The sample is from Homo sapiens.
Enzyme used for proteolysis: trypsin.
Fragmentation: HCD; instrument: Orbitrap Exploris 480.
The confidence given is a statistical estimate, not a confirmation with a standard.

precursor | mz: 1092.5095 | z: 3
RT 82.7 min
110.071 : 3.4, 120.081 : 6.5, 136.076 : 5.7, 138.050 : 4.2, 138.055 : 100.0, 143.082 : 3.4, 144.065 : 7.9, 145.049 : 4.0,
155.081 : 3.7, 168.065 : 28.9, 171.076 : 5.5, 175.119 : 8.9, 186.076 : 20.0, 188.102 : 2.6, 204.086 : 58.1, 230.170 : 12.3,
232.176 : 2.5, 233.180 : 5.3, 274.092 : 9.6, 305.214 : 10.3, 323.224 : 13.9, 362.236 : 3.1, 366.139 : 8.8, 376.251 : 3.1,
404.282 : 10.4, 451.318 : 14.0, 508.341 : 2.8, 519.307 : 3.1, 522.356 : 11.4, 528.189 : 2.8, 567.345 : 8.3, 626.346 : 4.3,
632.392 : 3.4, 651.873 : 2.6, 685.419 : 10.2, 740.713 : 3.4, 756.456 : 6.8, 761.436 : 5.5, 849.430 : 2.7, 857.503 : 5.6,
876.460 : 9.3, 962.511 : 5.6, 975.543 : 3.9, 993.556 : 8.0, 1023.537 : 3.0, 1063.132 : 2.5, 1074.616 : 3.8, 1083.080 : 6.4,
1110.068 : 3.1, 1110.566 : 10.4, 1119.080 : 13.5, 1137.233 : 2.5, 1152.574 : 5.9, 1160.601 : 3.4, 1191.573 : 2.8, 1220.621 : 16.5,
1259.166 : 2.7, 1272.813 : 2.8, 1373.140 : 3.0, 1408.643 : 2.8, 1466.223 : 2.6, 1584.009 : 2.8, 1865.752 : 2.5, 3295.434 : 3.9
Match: (tmtpro)-VDLEDFENNTAYAK(tmtpro) plus an N-glycan near 1038 Da; its composition is open [90%]
Neutral mass: 3274.507 Da
Matched peaks:
m/z 120.081: imm. F
m/z 136.076: imm. Y
m/z 138.055: HexNAc fragment
m/z 144.065: HexNAc fragment
m/z 168.065: HexNAc-2H2O
m/z 186.076: HexNAc-H2O
m/z 204.086: HexNAc
m/z 305.214: whole tag
m/z 366.139: HexHexNAc
m/z 404.282: b1
m/z 451.318: y1
m/z 519.307: b2
m/z 522.356: y2
m/z 528.189: Hex2HexNAc
m/z 632.392: b3
m/z 685.419: y3
m/z 756.456: y4
m/z 761.436: b4
m/z 857.503: y5
m/z 876.460: b5
m/z 1023.537: b6
m/z 1119.080: Y0++
m/z 1152.574: b7
m/z 1220.621: Y1++